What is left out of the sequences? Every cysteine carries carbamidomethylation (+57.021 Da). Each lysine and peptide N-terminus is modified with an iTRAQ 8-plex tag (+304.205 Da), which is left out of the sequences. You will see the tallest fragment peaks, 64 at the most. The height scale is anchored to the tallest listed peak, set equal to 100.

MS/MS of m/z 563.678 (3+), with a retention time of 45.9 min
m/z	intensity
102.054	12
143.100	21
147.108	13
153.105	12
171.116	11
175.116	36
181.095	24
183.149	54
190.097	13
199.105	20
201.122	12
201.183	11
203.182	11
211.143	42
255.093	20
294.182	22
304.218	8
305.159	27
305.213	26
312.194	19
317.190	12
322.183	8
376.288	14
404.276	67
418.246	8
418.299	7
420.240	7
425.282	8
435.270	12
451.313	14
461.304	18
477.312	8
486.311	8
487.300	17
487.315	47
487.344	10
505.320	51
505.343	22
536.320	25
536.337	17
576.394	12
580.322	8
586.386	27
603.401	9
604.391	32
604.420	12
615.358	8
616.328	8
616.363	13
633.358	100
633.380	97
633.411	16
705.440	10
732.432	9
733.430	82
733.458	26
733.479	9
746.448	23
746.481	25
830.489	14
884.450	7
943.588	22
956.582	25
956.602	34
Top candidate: VTVEPIIPTIFR
Estimated confidence: very high, 99%
Formula: C73[13C]7H133N18[15N]O20 | Monoisotopic mass: 1688.0179 Da | Intensity explained: 60% | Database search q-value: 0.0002 | Residues the ladder does not order: none
Explained peaks: 102.054 [imm E] | 175.116 [y1] | 181.095 [int(PT-18)] | 183.149 [int(PI-28)] | 199.105 [int(PT)] | 201.122 [int(TV)] | 211.143 [int(PI)] | 305.159 [y2-17] | 305.213 [cleaved tag] | 317.190 [y5(2+)] | 322.183 [y2] | 376.288 [a1] | 404.276 [b1] | 418.246 [y3-17] | 435.270 [y3] | 487.315 [b2-18] | 505.320 [b2] | 536.320 [y4] | 576.394 [a3] | 586.386 [b3-18] | 604.391 [b3] | 615.358 [y5-18] | 633.380 [y5] | 705.440 [a4] | 733.430 [b4] | 746.448 [y6] | 830.489 [b5] | 943.588 [b6] | 956.602 [y8]

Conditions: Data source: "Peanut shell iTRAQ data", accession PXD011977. Material from Arachis hypogaea was analysed. The proteins underwent trypsin digestion. The data come from TripleTOF 5600.